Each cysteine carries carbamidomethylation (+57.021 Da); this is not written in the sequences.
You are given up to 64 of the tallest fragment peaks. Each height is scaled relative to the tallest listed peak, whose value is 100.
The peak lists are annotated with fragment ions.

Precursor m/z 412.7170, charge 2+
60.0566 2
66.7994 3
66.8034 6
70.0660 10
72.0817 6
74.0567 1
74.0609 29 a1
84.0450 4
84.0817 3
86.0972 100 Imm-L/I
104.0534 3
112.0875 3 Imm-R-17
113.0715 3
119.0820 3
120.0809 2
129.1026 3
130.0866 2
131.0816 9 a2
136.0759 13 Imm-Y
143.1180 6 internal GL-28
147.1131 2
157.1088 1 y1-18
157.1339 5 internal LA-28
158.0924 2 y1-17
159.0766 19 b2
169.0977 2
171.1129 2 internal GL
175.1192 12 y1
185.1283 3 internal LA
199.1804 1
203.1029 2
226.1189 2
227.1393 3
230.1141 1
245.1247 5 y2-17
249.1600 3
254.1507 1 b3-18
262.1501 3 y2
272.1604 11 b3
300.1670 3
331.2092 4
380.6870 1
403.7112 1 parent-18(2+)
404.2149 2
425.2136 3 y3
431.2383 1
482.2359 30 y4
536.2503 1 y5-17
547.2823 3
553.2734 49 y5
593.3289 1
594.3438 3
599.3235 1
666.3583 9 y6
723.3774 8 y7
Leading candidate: TGLAGYSR (99%)
Modifications: none; Formula: C35H57N11O12; Theoretical neutral mass: 823.4188 Da; Mass error: +0.8 ppm; Share of listed intensity explained: 79%; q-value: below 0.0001; Precursor neutral mass: 823.419 Da; Order not shown by the fragments: none

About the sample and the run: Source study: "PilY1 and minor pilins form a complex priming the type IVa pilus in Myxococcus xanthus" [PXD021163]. This one is from Myxococcus xanthus DK 1622. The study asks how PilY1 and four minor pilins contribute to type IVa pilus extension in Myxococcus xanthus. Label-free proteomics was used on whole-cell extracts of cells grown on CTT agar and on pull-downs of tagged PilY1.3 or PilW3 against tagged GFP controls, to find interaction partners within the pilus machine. The sample: strain: DK1622 derivative. Peptides were generated by digestion with trypsin. Analysis was carried out on Q Exactive.